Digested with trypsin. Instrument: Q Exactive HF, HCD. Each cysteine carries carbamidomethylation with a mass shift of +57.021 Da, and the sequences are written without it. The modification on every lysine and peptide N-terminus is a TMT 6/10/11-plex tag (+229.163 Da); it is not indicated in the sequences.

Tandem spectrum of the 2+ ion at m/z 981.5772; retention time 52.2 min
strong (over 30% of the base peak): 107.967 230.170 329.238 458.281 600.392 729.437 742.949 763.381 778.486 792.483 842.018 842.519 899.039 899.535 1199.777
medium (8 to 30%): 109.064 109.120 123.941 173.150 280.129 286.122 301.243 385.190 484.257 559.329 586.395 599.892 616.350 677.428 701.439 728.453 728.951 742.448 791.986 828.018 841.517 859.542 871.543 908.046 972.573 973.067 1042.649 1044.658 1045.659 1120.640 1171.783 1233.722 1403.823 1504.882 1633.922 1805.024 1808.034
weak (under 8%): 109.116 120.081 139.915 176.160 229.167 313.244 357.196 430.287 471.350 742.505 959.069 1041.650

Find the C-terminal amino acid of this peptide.
It is phenylalanine (F).

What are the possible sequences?
VETGILKPGMVVNF
Probability: 0.99

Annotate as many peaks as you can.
[(120.081, "Imm-F"), (230.170, "intact tag"), (280.129, "y(2)"), (286.122, "internal-PGM"), (301.243, "a(1)"), (329.238, "b(1)"), (385.190, "internal-PGMV"), (430.287, "a(2)"), (458.281, "b(2)"), (471.350, "internal-LK"), (484.257, "internal-PGMVV"), (559.329, "b(3)"), (600.392, "b(7) 2+"), (616.350, "b(4)"), (677.428, "b(9) 2+"), (701.439, "a(5)"), (729.437, "b(5)"), (742.949, "b(10) 2+"), (763.381, "y(7)"), (792.483, "b(11) 2+"), (842.018, "b(12) 2+"), (842.519, "b(6)"), (899.039, "b(13) 2+"), (899.535, "b(13) 2+ isotope"), (972.573, "precursor-H2O 2+"), (973.067, "precursor-NH3 2+"), (1120.640, "y(8)"), (1171.783, "a(7)"), (1199.777, "b(7)"), (1233.722, "y(9)"), (1403.823, "y(11)"), (1504.882, "y(12)"), (1633.922, "y(13)")]

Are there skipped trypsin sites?
None were missed.

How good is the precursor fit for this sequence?
The calculated m/z equals 981.5786; accordingly, the error equals -1.4 ppm.